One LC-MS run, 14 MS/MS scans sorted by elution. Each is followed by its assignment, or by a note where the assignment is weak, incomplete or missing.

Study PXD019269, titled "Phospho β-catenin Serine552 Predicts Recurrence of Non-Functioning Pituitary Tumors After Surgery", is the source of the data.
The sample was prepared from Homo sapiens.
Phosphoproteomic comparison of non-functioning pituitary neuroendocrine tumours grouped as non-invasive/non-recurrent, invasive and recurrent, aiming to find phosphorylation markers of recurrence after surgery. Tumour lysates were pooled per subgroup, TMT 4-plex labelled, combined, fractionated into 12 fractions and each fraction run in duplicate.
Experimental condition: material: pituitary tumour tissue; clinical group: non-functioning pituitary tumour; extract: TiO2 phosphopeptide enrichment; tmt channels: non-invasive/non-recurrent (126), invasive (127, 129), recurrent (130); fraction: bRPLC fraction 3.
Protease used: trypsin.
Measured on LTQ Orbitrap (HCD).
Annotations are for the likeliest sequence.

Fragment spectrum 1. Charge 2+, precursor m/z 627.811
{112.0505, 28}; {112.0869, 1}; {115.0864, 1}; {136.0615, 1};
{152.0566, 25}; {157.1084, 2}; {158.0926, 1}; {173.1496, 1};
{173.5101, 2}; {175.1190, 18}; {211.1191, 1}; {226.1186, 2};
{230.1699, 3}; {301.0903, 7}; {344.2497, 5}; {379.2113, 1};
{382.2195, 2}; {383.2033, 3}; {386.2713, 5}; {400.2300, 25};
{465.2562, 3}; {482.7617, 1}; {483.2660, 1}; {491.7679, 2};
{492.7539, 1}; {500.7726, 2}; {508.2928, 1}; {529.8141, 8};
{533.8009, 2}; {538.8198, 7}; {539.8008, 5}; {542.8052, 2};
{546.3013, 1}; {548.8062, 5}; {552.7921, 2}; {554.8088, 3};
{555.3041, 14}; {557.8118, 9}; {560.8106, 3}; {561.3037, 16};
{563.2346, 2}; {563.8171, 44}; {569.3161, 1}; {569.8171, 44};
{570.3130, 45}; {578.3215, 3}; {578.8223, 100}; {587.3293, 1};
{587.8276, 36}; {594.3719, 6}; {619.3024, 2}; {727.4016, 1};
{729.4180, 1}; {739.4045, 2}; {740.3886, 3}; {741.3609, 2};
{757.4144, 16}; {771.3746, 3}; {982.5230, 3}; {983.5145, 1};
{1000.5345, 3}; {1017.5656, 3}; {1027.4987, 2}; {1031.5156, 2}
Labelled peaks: 112.0869: imm R-17, 157.1084: y1-18, 158.0926: y1-17, 175.1190: y1, 230.1699: intact tag, 379.2113: b6-98(2+), 382.2195: y3-18, 383.2033: y3-17, 386.2713: b1, 400.2300: y3, 491.7679: b8-98(2+), 578.8223: precursor-98(2+), 619.3024: precursor-17(2+), 757.4144: b6-98, 771.3746: y8-98, 982.5230: b8-98
Peptide call: [TMT6plex]-RGASSS[Phospho]PQR
P(correct): 0.80
Alternatives: [TMT6plex]-RGASS[Phospho]SPQR 0.05
Organism: Homo sapiens

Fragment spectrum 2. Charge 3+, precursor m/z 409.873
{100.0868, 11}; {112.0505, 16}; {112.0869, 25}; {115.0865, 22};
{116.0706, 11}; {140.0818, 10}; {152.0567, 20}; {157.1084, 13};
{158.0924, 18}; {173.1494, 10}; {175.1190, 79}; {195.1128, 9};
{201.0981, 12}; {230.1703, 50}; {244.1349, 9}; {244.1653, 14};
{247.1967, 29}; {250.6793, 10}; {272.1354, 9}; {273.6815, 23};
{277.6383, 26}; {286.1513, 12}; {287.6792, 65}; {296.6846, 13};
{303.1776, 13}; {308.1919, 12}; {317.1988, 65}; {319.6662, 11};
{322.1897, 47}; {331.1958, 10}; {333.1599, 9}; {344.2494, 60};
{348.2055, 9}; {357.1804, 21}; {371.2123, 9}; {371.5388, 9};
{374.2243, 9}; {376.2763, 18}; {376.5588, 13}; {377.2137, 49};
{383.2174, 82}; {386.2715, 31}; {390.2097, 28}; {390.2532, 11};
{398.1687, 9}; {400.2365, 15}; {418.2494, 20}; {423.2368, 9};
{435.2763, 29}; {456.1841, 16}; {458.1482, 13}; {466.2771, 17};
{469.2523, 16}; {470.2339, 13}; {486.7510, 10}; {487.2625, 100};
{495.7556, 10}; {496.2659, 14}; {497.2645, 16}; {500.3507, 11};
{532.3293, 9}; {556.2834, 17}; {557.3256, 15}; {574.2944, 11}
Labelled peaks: 112.0869: imm R-17, 157.1084: y1-18, 158.0924: y1-17, 175.1190: y1, 230.1703: intact tag, 244.1349: y4(2+), 286.1513: y2-17, 287.6792: b3(2+), 303.1776: y2, 317.1988: b1, 322.1897: b4-98(2+), 377.2137: precursor-98(3+), 390.2097: y3, 390.2532: a2, 400.2365: b2-18, 418.2494: b2, 469.2523: y4-18, 470.2339: y4-17, 487.2625: y4, 556.2834: y5-98, 557.3256: b3-17
Peptide call: [TMT6plex]-STRS[Phospho]PSQR
P(correct): 0.99
Alternatives: none
Bonds covered: 7 of 7; Organism: Homo sapiens; Residues whose order the peaks leave open: none

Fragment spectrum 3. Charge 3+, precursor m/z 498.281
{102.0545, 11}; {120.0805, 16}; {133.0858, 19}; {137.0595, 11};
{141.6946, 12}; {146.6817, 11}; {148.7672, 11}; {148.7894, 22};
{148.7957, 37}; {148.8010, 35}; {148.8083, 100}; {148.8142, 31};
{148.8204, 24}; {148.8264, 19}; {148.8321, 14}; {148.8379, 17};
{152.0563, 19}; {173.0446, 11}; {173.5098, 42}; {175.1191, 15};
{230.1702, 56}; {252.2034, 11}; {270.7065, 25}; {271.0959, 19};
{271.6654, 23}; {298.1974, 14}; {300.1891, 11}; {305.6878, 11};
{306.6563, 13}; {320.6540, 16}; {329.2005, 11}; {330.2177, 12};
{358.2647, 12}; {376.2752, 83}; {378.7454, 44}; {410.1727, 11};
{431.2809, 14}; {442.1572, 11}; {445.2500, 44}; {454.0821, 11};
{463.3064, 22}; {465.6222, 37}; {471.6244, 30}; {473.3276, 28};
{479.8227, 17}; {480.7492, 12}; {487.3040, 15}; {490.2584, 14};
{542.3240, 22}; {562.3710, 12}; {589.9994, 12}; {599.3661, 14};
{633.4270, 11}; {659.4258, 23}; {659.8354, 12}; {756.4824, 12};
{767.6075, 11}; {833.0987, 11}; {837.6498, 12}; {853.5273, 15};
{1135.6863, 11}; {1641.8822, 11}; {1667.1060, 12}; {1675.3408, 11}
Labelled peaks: 230.1702: intact tag, 271.6654: b3-98(2+), 320.6540: b3(2+), 330.2177: y4(2+), 358.2647: y1-18, 376.2752: y1, 378.7454: y5(2+), 463.3064: y2, 465.6222: precursor-98(3+), 542.3240: b3-98, 562.3710: y3, 659.4258: y4, 756.4824: y5, 853.5273: y6
Peptide call: [TMT6plex]-SRS[Phospho]PPPVSK[TMT6plex]
P(correct): 0.65
Alternatives: [TMT6plex]-S[Phospho]RSPPPVSK[TMT6plex] 0.35
Organism: Homo sapiens

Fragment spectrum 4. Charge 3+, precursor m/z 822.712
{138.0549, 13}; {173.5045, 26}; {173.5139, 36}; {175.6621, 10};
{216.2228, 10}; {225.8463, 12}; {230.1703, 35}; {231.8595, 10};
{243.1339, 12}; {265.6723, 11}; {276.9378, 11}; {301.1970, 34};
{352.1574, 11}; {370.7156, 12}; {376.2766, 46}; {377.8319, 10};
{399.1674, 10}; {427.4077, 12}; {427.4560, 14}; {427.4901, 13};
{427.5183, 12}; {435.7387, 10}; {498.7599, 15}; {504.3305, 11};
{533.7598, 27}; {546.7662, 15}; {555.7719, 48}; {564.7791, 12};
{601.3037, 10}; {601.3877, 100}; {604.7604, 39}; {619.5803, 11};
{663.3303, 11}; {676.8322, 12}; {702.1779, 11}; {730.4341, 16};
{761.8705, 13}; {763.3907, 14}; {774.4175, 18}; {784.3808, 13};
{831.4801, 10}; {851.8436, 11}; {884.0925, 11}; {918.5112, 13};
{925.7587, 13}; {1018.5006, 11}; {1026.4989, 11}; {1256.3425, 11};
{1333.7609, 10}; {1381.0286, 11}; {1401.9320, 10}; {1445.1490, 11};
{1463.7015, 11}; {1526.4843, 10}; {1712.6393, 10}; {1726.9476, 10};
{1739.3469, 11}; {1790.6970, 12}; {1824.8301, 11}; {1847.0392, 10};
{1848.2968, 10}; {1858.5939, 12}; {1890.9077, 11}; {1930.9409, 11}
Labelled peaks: 230.1703: intact tag, 301.1970: y3(2+), 370.7156: b5-98(2+), 376.2766: y1, 504.3305: y2, 601.3877: y3, 604.7604: b9-98(2+), 730.4341: y4, 831.4801: y5, 918.5112: y6
Peptide call: [TMT6plex]-SRPTS[Phospho]EGS[Phospho]DIESTEPQK[TMT6plex]
P(correct): 0.60
Alternatives: [TMT6plex]-S[Phospho]RPTSEGS[Phospho]DIESTEPQK[TMT6plex] 0.20; [TMT6plex]-SRPT[Phospho]SEGS[Phospho]DIESTEPQK[TMT6plex] 0.15
Organism: Homo sapiens

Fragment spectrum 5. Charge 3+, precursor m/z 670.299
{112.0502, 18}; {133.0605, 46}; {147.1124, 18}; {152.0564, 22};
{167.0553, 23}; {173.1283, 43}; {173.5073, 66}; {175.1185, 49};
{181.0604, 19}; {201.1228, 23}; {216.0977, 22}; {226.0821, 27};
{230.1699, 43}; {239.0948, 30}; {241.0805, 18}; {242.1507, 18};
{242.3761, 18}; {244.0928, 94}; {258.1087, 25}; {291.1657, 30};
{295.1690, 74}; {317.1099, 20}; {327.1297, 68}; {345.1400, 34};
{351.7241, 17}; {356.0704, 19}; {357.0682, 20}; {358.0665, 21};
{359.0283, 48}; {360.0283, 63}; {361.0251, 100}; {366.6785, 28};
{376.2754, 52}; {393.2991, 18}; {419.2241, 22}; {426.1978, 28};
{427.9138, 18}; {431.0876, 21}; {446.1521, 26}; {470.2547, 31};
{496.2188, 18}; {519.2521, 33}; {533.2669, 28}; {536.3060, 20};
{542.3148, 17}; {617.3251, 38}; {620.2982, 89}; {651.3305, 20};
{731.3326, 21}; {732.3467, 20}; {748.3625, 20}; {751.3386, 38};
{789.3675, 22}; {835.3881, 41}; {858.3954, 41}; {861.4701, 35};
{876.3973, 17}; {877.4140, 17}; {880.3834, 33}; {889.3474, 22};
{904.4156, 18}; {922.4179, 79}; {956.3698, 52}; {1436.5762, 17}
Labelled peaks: 175.1185: y1, 230.1699: intact tag, 327.1297: internal SQE-18, 345.1400: internal SQE, 470.2547: b3-98, 519.2521: y4, 617.3251: b4-98, 620.2982: y5, 731.3326: y6-17, 732.3467: b5-98, 748.3625: y6, 789.3675: b6-98, 835.3881: y7, 876.3973: b7-98, 904.4156: y8-18, 922.4179: y8, 956.3698: b7-18
Peptide call: [TMT6plex]-GNS[Phospho]FDGSLSSQTSQER
P(correct): 0.99
Alternatives: none
Bonds covered: 6 of 15; Organism: Homo sapiens; Residues whose order the peaks leave open: G1-L8, S13-E15

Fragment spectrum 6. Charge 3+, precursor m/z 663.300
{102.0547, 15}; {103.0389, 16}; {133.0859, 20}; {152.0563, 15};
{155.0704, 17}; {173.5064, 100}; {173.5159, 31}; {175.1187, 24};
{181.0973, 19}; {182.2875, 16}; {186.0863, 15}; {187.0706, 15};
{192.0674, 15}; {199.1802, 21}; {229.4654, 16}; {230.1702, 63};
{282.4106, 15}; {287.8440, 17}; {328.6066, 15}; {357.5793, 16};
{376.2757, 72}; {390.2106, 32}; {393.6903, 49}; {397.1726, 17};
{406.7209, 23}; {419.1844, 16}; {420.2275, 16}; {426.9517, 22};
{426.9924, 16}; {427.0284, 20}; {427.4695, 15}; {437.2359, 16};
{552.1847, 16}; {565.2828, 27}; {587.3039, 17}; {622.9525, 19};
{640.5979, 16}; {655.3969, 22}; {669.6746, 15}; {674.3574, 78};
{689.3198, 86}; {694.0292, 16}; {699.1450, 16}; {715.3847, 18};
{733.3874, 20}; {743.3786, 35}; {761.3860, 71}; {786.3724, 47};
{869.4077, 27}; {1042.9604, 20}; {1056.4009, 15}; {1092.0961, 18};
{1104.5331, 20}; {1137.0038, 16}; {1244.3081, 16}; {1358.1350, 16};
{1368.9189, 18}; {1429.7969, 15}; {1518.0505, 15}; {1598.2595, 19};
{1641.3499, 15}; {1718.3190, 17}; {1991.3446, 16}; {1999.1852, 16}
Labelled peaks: 102.0547: imm E, 175.1187: y1, 230.1702: intact tag, 390.2106: y3, 393.6903: y7(2+), 397.1726: internal PPSD, 674.3574: b4, 689.3198: y6, 733.3874: a5, 743.3786: b5-18, 761.3860: b5, 786.3724: y7, 869.4077: y8-98, 1104.5331: b8-98
Peptide call: [TMT6plex]-SLEDSPYT[Phospho]PPSDSQR
P(correct): 0.90
Alternatives: [TMT6plex]-SLEDSPY[Phospho]TPPSDSQR 0.10
Bonds covered: 6 of 14; Organism: Homo sapiens; Residues whose order the peaks leave open: S1-D4, P6-T8, P10-D12, S13-Q14

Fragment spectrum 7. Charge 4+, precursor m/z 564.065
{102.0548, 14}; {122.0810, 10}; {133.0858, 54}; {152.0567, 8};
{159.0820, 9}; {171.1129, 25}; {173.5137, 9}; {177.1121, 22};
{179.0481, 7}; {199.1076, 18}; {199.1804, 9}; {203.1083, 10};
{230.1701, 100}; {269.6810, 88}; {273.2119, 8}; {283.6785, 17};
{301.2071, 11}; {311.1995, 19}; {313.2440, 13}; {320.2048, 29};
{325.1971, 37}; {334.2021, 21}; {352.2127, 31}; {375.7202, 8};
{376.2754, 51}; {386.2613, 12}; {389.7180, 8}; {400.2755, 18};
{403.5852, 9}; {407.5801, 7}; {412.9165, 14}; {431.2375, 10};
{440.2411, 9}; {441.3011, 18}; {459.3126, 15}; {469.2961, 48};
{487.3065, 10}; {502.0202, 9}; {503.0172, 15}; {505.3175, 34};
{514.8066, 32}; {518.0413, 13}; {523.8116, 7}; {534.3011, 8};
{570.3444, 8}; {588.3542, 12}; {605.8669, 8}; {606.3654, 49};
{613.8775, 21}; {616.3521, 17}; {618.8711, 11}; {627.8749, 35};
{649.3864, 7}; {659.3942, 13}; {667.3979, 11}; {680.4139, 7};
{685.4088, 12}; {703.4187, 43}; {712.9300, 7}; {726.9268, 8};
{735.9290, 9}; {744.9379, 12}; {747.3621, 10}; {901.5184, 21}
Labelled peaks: 102.0548: imm E, 230.1701: intact tag, 273.2119: a1, 301.2071: b1, 352.2127: y4(2+), 376.2754: y1, 400.2755: b2, 469.2961: b3-98, 487.3065: y2-18, 505.3175: y2, 588.3542: y3-18, 606.3654: y3, 627.8749: b8-98(2+), 667.3979: b5-98, 680.4139: y8(2+), 685.4088: y4-18, 703.4187: y4, 726.9268: b10-98(2+), 735.9290: y9-18(2+), 744.9379: y9(2+), 747.3621: b5-18, 901.5184: y6
Peptide call: [TMT6plex]-AVS[Phospho]PTETK[TMT6plex]PTPTEK[TMT6plex]
P(correct): 0.99
Alternatives: none
Bonds covered: 9 of 13; Organism: Homo sapiens; Residues whose order the peaks leave open: S3-T5, T7-K8, P9-T10

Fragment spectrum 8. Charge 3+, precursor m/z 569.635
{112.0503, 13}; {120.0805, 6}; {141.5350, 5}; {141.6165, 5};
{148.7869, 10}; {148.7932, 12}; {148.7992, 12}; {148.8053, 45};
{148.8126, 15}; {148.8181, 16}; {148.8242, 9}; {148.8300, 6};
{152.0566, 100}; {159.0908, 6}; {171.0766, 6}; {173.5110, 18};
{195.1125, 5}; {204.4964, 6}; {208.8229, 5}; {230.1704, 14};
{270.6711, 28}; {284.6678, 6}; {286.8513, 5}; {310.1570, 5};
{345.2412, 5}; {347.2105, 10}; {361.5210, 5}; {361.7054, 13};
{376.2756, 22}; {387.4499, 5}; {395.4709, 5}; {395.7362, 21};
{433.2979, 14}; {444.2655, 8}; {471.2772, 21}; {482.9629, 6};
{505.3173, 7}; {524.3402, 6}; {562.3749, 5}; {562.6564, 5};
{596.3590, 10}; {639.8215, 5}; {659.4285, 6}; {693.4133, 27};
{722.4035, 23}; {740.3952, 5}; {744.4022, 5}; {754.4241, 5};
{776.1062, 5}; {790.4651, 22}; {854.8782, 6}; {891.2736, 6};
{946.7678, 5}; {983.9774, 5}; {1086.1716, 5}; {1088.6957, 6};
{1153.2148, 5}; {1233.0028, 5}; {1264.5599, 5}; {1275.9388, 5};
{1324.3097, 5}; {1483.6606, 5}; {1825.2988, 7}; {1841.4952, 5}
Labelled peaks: 230.1704: intact tag, 347.2105: y4(2+), 376.2756: y1, 395.7362: y5(2+), 433.2979: y2, 444.2655: y6(2+), 471.2772: b3-98, 596.3590: y3, 693.4133: y4, 722.4035: b6-98, 790.4651: y5
Peptide call: [TMT6plex]-TAS[Phospho]PPGPPPYGK[TMT6plex]
P(correct): 0.90
Alternatives: [TMT6plex]-T[Phospho]ASPPGPPPYGK[TMT6plex] 0.05
Bonds covered: 6 of 11; Organism: Homo sapiens; Residues whose order the peaks leave open: T1-G6

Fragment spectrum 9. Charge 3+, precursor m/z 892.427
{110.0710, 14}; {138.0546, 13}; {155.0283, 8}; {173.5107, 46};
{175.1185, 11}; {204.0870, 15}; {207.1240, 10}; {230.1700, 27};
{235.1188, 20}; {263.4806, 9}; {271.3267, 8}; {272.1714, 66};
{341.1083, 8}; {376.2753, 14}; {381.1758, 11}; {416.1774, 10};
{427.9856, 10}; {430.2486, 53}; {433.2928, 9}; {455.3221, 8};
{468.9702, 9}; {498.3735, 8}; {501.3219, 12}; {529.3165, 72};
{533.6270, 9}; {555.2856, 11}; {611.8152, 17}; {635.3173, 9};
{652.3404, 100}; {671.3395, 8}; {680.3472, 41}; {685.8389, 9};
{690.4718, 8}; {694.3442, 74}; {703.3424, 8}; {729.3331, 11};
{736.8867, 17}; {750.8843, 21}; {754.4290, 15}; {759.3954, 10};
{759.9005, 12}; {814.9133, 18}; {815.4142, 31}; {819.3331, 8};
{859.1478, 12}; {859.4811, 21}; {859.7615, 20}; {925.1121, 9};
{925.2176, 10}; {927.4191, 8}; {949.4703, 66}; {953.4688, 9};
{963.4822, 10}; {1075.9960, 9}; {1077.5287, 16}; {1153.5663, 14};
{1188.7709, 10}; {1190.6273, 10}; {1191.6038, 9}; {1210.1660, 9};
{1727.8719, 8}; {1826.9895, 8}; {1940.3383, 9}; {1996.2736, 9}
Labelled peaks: 110.0710: imm H, 175.1185: y1, 207.1240: internal PH-28, 230.1700: intact tag, 235.1188: internal PH, 272.1714: y2, 381.1758: internal EPPG, 430.2486: b2, 501.3219: a3, 529.3165: b3, 555.2856: y5, 635.3173: y6-17, 652.3404: y6, 694.3442: b13-98(2+), 750.8843: b14-98(2+), 754.4290: b6, 814.9133: b15-98(2+), 815.4142: b15-98(2+) M+1, 859.7615: precursor-98(3+), 949.4703: y9, 963.4822: b18-98(2+), 1077.5287: y10, 1153.5663: b11-98
Peptide call: [TMT6plex]-AEVPGATGGDS[Phospho]PHLQPAEPPGEPR
P(correct): 0.60
Alternatives: [TMT6plex]-AEVPGAT[Phospho]GGDSPHLQPAEPPGEPR 0.30
Organism: Homo sapiens

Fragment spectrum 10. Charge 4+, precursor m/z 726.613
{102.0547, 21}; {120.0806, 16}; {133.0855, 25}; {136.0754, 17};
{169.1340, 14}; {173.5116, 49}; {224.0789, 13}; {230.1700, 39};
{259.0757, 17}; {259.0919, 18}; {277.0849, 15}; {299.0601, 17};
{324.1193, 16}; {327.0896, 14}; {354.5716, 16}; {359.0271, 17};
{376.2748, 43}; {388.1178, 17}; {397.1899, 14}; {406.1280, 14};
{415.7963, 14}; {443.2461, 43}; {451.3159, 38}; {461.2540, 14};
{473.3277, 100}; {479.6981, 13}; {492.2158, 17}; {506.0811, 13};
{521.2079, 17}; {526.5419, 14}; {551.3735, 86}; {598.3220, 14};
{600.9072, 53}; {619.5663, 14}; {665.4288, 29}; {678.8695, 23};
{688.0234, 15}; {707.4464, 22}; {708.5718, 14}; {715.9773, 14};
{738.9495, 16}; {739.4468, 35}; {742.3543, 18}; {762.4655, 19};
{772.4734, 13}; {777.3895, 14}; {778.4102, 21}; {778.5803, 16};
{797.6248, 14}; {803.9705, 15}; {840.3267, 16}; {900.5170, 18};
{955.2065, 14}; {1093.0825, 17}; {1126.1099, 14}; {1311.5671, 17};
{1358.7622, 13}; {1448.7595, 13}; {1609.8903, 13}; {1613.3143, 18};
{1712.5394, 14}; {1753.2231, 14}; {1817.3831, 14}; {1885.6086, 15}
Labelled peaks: 102.0547: imm E, 230.1700: intact tag, 376.2748: y1, 388.1178: internal EEM[Oxidation]-18, 406.1280: internal EEM[Oxidation], 415.7963: y3(2+), 443.2461: b3-18, 451.3159: y4(2+), 461.2540: b3, 473.3277: y2, 551.3735: y6(2+), 600.9072: y7(2+), 665.4288: y8(2+), 738.9495: y9(2+), 742.3543: b6-98, 840.3267: b6
Peptide call: [TMT6plex]-SGSPS[Phospho]DNSGAEEM[Oxidation]EVSLAK[TMT6plex]PK[TMT6plex]
P(correct): 0.55
Alternatives: [TMT6plex]-SGS[Phospho]PSDNSGAEEM[Oxidation]EVSLAK[TMT6plex]PK[TMT6plex] 0.40
Organism: Homo sapiens

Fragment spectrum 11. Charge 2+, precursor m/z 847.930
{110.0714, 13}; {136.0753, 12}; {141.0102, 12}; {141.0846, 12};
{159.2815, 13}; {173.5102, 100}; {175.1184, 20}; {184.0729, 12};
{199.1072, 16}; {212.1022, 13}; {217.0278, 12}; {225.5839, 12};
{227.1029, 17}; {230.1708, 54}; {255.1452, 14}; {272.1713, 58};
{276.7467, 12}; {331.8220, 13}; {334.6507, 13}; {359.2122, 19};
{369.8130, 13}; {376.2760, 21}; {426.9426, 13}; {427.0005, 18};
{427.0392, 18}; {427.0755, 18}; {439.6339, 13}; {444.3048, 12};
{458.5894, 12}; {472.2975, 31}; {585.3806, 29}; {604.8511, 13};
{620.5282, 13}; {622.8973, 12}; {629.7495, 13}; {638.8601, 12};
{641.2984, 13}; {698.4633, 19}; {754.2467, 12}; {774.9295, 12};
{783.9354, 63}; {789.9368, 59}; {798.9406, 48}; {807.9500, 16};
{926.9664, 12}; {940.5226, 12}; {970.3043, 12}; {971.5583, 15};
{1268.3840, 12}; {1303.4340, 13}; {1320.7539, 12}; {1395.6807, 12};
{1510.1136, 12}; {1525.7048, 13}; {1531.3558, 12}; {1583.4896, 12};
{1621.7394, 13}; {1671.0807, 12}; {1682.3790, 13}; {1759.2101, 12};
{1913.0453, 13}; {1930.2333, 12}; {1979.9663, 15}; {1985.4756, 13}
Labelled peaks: 175.1184: y1, 230.1708: intact tag, 255.1452: y2-17, 272.1713: y2, 359.2122: b1, 444.3048: a2, 472.2975: b2, 585.3806: b3, 698.4633: b4, 798.9406: precursor-98(2+), 971.5583: b7
Peptide call: [TMT6plex]-ELILGSETPSS[Phospho]PR
P(correct): 0.80
Alternatives: [TMT6plex]-ELILGSET[Phospho]PSSPR 0.10; [TMT6plex]-ELILGSETPS[Phospho]SPR 0.05
Organism: Homo sapiens

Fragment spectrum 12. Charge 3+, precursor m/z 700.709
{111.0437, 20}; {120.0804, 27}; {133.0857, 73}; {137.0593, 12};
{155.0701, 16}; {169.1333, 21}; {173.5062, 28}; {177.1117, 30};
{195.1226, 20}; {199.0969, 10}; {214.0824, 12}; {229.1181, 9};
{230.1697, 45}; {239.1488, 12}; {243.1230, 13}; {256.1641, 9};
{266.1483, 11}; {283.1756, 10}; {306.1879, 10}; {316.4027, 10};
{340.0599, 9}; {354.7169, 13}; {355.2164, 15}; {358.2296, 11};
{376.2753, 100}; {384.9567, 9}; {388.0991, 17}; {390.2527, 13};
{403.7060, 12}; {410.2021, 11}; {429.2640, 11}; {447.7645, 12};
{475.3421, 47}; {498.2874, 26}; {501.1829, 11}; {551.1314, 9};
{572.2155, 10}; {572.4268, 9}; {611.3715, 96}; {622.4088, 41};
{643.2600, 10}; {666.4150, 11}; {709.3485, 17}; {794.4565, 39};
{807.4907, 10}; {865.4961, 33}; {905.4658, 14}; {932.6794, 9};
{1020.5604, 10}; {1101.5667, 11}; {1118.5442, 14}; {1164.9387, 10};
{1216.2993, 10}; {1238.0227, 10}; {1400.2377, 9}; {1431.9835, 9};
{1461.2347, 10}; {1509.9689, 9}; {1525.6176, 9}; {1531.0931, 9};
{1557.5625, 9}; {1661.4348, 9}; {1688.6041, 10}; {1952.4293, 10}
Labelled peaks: 120.0804: imm F, 230.1697: intact tag, 358.2296: b1, 376.2753: y1, 429.2640: b2, 475.3421: y2, 498.2874: b3-98, 611.3715: b4-98, 622.4088: y3, 709.3485: b4, 794.4565: y5, 807.4907: b6-98, 865.4961: y6, 905.4658: b6, 1118.5442: b9-18
Peptide call: [TMT6plex]-QAS[Phospho]LPVSGSVAGDFVK[TMT6plex]
P(correct): 0.99
Alternatives: none
Bonds covered: 9 of 15; Organism: Homo sapiens; Residues whose order the peaks leave open: S3-L4, P5-V6, S7-V10, G12-D13

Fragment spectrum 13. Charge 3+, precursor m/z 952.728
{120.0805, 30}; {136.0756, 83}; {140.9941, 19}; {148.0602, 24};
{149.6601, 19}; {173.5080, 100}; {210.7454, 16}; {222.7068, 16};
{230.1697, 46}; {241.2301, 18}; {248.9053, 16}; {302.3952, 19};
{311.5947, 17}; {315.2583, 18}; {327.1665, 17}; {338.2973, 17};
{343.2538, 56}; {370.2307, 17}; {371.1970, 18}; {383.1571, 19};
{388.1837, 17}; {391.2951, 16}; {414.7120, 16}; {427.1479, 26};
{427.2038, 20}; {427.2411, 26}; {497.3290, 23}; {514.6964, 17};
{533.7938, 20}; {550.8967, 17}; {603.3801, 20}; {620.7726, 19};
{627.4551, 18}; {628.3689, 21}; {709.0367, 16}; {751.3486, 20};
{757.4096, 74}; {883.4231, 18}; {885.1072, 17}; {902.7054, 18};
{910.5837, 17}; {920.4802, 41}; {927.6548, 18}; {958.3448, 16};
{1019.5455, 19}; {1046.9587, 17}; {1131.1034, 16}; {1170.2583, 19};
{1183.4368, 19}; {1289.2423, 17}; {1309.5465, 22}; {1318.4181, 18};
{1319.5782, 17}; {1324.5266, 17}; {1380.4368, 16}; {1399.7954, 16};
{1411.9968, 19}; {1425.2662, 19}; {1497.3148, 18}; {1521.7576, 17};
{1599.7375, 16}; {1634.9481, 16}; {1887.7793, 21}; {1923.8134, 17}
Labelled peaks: 120.0805: imm F, 136.0756: imm Y, 148.0602: y1, 230.1697: intact tag, 315.2583: a1, 343.2538: b1, 497.3290: b3, 628.3689: b4, 757.4096: b5, 920.4802: b6, 1019.5455: b7
Peptide call: [TMT6plex]-LPGMEYVDGDFQC[Carbamidomethyl]HTFDSS[Phospho]NVE
P(correct): 0.35
Alternatives: [TMT6plex]-LPGMEYVDGDFQC[Carbamidomethyl]HTFDS[Phospho]SNVE 0.35; [TMT6plex]-LPGMEYVDGDFQC[Carbamidomethyl]HT[Phospho]FDSSNVE 0.20
Organism: Homo sapiens

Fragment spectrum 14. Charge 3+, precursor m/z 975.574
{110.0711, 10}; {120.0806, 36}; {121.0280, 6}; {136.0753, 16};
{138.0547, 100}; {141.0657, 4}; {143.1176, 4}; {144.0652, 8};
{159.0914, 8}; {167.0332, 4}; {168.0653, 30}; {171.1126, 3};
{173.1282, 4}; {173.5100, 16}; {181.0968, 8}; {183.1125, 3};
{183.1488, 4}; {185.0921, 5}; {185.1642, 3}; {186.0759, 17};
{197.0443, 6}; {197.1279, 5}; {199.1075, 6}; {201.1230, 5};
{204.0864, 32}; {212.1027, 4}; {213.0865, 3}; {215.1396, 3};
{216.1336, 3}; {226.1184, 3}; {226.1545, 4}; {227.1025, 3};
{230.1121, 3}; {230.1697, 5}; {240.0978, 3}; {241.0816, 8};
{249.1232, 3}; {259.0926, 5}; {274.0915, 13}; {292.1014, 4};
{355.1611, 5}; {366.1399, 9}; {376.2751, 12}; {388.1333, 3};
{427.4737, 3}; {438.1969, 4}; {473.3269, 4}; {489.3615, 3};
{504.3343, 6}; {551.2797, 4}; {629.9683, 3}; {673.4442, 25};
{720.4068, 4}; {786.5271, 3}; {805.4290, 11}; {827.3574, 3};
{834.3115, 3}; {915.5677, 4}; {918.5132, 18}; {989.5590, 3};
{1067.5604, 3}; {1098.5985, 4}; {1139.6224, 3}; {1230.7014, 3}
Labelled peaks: 120.0806: imm F, 230.1697: intact tag, 355.1611: internal PEQ, 376.2751: y1, 489.3615: y2, 673.4442: y4, 786.5271: y5, 805.4290: b5, 915.5677: y6, 918.5132: b6, 1098.5985: b8-18
Peptide call: [TMT6plex]-IADFELPTIIVPEQTIEIPSIK[TMT6plex]
P(correct): 0.90
Alternatives: none
Bonds covered: 7 of 21; Organism: Homo sapiens; Residues whose order the peaks leave open: I1-E5, P7-I16, P19-S20